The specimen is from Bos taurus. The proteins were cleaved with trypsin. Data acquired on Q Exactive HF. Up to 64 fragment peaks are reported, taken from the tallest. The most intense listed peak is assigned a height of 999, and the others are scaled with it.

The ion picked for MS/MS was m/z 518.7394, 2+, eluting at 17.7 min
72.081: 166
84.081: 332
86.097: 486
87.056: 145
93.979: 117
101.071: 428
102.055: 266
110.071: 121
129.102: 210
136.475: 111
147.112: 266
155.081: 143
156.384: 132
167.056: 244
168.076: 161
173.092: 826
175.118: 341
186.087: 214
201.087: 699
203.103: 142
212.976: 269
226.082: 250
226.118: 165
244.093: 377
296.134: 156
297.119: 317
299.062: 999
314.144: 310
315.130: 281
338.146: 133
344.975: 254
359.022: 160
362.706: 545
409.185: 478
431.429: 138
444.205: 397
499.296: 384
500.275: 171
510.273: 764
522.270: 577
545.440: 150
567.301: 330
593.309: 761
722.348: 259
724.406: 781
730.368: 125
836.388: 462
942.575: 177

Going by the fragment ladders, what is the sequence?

With a charge of 2+, the precursor at m/z 518.7394 amounts to 1035.464 Da as a neutral molecule.

y ladder as read from the C-terminus, with water plus a proton (19.018) as the base:
y1 175.118: +156.100 = R
y2 338.146: +163.028 = M(+31.99)
y3 409.185: +71.039 = A
y4 522.270: +113.085 = L/I
y5 593.309: +71.039 = A
y6 722.348: +129.039 = E
y7 836.388: +114.040 = N
The whole peptide (MH+) lies 200.08 above the last y ion, matching a gap that fits A + E (order open)

Start at 1.007 (a proton) and follow the b series from the N-terminus:
b2 201.087: +200.080 = a gap that fits A + E (order open)
b3 315.130: +114.043 = N

The steps fix [200.080]NEALAM[Dioxidation]R, where a mass stands for residues that they leave open. I and L are not distinguished.

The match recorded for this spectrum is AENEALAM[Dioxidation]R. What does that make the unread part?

200.080: AE, 200.080 by calculation
Calculated mass 1035.466 Da; observed 1035.464 Da.

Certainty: probable, 90%
Explained peaks:
mz,ion
175.12,y1
338.15,y2
409.19,y3
522.27,y4
593.31,y5
722.35,y6
836.39,y7
201.09,b2
315.13,b3
297.12,b3-H2O
173.09,a2
86.10,imm(L/I)
87.06,imm(N)
102.06,imm(E)